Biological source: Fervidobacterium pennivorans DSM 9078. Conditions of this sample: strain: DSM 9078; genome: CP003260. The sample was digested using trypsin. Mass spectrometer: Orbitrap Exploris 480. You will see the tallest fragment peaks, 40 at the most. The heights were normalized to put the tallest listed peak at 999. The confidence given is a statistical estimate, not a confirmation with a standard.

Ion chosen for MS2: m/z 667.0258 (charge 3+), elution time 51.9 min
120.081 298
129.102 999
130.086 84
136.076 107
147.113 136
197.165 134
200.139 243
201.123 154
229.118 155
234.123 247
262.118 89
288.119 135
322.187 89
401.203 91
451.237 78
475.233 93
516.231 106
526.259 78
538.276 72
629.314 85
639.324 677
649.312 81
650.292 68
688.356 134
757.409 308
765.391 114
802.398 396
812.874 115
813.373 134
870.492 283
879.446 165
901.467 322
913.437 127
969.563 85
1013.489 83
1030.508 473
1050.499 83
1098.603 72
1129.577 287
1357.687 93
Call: KIDITADIVEVNGRPC[Carbamidomethyl]AK
Reliability: 99%
Next best: nothing close
Molecular formula: C85H147N25O28S
Error: -0.6 ppm
Backbone bonds with an ion: 11 of 17
Observed mass: 1998.056 Da
Peak annotations: y1 at 147.113, y4 at 475.233, y6 at 688.356, y7 at 802.398, y8 at 901.467, y8²⁺ at 451.237, y9 at 1030.508, y10 at 1129.577, y12 at 1357.687, y14²⁺ at 765.391, y16²⁺ at 879.446, b7 at 757.409, b8 at 870.492, b9 at 969.563, b10 at 1098.603, y1-H2O at 129.102, y1-NH3 at 130.086, y2-H2O at 200.139, y2-NH3 at 201.123, y9-NH3 at 1013.489, internal ID at 229.118, internal TAD at 288.119, internal DITA at 401.203